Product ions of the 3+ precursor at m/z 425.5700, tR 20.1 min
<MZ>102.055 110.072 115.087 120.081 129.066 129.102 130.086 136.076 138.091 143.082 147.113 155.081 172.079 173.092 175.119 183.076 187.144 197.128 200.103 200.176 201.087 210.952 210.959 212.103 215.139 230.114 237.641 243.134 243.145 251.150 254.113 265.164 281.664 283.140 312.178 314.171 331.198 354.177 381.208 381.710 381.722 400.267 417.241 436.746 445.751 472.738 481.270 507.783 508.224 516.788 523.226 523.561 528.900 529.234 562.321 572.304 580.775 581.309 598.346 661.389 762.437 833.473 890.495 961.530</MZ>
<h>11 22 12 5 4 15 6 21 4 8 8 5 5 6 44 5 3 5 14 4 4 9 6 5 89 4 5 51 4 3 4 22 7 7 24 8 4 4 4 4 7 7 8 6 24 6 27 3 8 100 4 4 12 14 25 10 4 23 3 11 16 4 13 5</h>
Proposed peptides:
- LEAAGATVHLHR (very high)
PTMs: none | Theoretical neutral mass: 1273.6891 Da | Error: -0.7 ppm | Explained intensity: 75% | Protein match: Uncharacterized UDP-glucosyltransferase YdhE (ydhE, O05496) | Species: Bacillus subtilis | Precursor neutral mass: 1273.688 Da
Peak assignments: {"516.788": "y10++", "215.139": "a2", "243.134": "b2", "175.119": "y1", "481.270": "y9++", "562.321": "y4", "445.751": "y8++", "312.178": "y2", "581.309": "y11++", "110.072": "H immonium", "762.437": "y6", "200.103": "int(AAG)", "890.495": "y8", "115.087": "int(AA-CO)", "102.055": "E immonium", "661.389": "y5", "572.304": "y11-H2O++", "143.082": "int(AA)", "314.171": "b3", "417.241": "y7++", "281.664": "y4++", "381.722": "y6++", "173.092": "int(AT)", "436.746": "y8-H2O++", "155.081": "int(AT-H2O)", "961.530": "y9", "183.076": "int(EA-H2O)", "212.103": "int(GAT-H2O)", "331.198": "y5++", "129.066": "int(AG)", "201.087": "int(EA)", "833.473": "y7", "230.114": "int(GAT)", "507.783": "y10-H2O++", "251.150": "int(HL)"}

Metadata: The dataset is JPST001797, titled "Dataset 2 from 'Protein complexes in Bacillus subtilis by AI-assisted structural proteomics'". Sample organism: Bacillus subtilis subsp. subtilis str. 168. The digest was prepared with trypsin. Instrument = Q Exactive HF.